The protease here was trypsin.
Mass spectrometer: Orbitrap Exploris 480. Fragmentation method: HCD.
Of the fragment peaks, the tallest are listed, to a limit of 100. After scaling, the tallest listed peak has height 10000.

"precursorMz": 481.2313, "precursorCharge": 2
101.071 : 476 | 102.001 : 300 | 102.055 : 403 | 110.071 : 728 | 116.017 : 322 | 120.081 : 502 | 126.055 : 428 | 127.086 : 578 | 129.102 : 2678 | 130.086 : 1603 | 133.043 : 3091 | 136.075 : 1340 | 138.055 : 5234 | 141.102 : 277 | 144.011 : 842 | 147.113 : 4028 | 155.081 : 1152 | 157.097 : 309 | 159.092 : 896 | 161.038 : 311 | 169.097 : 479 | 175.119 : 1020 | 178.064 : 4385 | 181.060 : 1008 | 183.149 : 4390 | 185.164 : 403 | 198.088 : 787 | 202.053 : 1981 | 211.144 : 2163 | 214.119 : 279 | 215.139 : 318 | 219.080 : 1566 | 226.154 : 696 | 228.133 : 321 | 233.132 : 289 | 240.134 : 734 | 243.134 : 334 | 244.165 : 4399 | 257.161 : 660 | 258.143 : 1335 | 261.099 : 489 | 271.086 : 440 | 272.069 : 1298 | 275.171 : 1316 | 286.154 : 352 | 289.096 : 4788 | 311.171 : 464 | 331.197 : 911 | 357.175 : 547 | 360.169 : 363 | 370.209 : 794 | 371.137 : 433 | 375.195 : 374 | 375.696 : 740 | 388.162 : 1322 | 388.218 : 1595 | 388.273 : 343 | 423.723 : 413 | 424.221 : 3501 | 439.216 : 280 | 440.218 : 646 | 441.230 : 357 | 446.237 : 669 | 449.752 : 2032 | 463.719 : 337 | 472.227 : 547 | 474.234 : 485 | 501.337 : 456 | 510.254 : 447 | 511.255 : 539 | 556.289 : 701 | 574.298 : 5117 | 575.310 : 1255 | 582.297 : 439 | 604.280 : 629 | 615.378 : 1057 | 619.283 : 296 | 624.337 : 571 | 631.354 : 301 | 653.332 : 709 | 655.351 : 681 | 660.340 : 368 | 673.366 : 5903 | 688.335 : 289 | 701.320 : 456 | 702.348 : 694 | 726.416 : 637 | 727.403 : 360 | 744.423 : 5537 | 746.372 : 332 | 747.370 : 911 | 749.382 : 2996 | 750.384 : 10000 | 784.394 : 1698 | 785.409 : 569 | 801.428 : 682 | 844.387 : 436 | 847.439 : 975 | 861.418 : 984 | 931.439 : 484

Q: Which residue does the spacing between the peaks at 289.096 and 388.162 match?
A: The step is 99.066; valine (V) has residue mass 99.068 and matches it.

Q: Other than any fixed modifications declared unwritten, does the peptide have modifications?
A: Modified: yes (carbamidomethylation on C1).

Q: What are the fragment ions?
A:
101.07	Imm-Q
129.10	y1-H2O
130.09	y1-NH3
133.04	a1
147.11	y1
159.09	Imm-W
226.15	y2-H2O
244.17	y2
261.10	a2
271.09	b2-H2O
272.07	b2-NH3
289.10	b2
331.20	y3
360.17	a3
370.21	y4-H2O
371.14	b3-NH3
388.16	b3
388.22	y4
472.23	precursor-H2O^2
556.29	y5-H2O
574.30	y5
655.35	y6-H2O
673.37	y6
784.39	y7-NH3
801.43	y7

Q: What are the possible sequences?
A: C[+57.0215]QVWGSPK [99%]
Probably mixed in: AM[+15.9949]ENLLQK, 2+, precursor 481.75. Ions: b2 219.08, y2 275.17, y4 501.34, y5 615.38, b6 688.34, y6 744.42